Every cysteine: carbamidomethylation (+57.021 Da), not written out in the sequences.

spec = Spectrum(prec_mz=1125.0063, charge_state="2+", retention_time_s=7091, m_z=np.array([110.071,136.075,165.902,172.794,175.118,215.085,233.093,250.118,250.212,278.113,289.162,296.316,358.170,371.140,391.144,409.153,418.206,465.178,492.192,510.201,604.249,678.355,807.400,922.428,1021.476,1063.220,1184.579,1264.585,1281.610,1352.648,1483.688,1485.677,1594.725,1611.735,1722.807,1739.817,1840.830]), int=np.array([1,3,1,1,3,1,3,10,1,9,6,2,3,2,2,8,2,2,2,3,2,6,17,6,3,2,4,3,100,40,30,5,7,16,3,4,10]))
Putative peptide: NYMTQQMAPYVDEFIENR
How sure: high
Other candidates: nothing close
Modifications: none | Formula: C98H145N25O32S2 | Theoretical neutral mass: 2247.9929 Da | Bonds covered: 13 of 17 | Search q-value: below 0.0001 | Measured neutral mass: 2247.998 Da | Residues whose order the peaks leave open: N1-Y2, P9-V11, F14-I15
Identified fragments: 1281.610: y10, 1352.648: y11, 1483.688: y12, 807.400: y6, 1611.735: y13, 250.118: a2, 1840.830: y15, 278.113: b2, 409.153: b3, 1594.725: y13-NH3, 678.355: y5, 922.428: y7, 289.162: y2, 1739.817: y14, 1264.585: y10-NH3, 510.201: b4, 358.170: internal TQQ, 136.075: immonium Y, 175.118: y1, 492.192: b4-H2O, 418.206: y3, 391.144: b3-H2O

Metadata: Taxonomy: Staphylococcus aureus. Cleaved with trypsin. For these measurements the instrument was Orbitrap Fusion Lumos.